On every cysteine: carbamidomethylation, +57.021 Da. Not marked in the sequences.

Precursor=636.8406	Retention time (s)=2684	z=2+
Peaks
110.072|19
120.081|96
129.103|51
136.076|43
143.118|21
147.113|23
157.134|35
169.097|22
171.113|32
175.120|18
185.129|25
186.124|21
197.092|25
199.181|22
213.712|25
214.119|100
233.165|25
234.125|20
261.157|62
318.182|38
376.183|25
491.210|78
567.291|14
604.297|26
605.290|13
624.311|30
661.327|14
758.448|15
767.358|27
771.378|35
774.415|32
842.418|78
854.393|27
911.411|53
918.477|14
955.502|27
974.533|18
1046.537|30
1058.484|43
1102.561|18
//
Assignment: VAFIAFGPHEGK
Reliability: secure, 99%
Modified residues: none | Molecular formula: C61H89N15O15 | Monoisotopic mass: 1271.6663 Da | Error: +0.3 ppm | Bonds covered: 7 of 11 | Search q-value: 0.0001 | Taxon: Danio rerio | Observed mass: 1271.667 Da | Order taken from the database: V1-A2, P8-G11
Peak labels: 120.081 -> imm F; 842.418 -> y8; 129.103 -> y1-H2O; 318.182 -> b3; 771.378 -> y7; 171.113 -> b2; 624.311 -> y6; 955.502 -> y9; 147.113 -> y1; 186.124 -> y2-H2O; 143.118 -> a2; 110.072 -> imm H; 1102.561 -> y10; 567.291 -> y5

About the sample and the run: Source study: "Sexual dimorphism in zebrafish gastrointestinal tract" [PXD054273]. The sample under study is from Danio rerio. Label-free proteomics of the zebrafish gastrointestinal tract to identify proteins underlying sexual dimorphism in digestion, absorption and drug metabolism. Conditions of this sample: material: gastrointestinal tract. The sample was digested using trypsin. Instrument: Q Exactive HF, HCD.